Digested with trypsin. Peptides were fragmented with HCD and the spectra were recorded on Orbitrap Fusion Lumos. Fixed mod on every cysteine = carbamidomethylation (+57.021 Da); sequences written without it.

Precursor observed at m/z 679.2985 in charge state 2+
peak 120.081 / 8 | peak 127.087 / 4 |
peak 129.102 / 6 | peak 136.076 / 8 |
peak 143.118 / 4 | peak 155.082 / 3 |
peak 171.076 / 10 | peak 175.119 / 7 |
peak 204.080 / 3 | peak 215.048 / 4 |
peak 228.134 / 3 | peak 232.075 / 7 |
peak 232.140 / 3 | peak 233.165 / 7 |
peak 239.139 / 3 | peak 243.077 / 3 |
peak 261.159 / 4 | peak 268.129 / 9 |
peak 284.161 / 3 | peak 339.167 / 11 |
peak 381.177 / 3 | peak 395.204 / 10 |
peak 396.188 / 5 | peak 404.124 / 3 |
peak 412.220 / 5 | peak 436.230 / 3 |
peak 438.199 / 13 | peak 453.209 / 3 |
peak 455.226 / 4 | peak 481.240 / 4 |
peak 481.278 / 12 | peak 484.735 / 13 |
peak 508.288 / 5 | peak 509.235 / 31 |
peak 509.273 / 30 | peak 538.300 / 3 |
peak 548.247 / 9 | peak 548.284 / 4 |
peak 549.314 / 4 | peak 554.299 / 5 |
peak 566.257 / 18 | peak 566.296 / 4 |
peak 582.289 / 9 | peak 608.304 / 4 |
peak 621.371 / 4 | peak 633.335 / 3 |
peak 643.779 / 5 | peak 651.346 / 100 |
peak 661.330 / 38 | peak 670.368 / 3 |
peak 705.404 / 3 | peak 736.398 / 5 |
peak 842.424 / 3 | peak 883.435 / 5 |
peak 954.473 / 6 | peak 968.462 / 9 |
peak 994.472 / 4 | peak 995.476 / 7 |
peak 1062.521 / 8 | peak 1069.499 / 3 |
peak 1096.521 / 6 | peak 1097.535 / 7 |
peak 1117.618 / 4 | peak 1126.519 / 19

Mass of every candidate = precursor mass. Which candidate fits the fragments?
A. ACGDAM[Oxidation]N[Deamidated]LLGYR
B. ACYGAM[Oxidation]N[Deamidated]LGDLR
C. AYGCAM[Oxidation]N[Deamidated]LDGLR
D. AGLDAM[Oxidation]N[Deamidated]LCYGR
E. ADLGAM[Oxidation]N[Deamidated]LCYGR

A. Matched b and y ions: 12 for A, 4 for B, 2 for C, 4 for D and 4 for E.

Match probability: 0.95
Marked peaks: {"136.076": "immonium Y", "175.119": "y1", "204.080": "a2", "232.075": "b2", "395.204": "y3", "404.124": "b4", "508.288": "y4", "621.371": "y5", "643.779": "y11^2+", "736.398": "y6", "883.435": "y7", "954.473": "y8", "1062.521": "y10-64", "1069.499": "y9", "1126.519": "y10"}